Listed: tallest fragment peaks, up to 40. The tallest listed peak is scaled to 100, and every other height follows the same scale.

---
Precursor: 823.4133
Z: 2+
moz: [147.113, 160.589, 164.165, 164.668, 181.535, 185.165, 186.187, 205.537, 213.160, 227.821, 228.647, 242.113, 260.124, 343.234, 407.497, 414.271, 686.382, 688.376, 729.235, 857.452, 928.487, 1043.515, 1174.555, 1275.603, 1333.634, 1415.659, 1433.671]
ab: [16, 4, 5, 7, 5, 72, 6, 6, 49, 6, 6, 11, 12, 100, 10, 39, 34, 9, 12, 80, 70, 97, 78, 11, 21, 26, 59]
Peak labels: 147.113 is y1; 343.234 is y3; 414.271 is y4; 686.382 is y8; 857.452 is y10; 928.487 is y11; 1043.515 is y12; 1174.555 is y13; 1275.603 is y14; 1433.671 is y16; 213.160 is b2; 1415.659 is y16-H2O; 185.165 is a2; 242.113 is int TGT-H2O; 260.124 is int TGT
Likeliest peptide: LVTGTMDAGNGGSAAPVK
Certainty: almost certain, 99%
Chemical formula: C68H116N20O25S | Error: -1.3 ppm | Explained intensity: 89% | Cleavages seen: 10 of 17 | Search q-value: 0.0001 | Source protein: Golgb1 protein (Golgb1, B2RWW2) | Position in protein: 1119-1136

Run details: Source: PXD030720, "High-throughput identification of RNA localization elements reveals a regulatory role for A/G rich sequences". Organism: Mus musculus. Sample details: material: RNA pull-down eluate from differentiated neuronal cell lysate; extract: desthiobiotinylated RNA affinity purification. The peptides result from digestion with trypsin. Run on Q Exactive HF. The software merged each recognised isotope cluster into one peak at charge 1.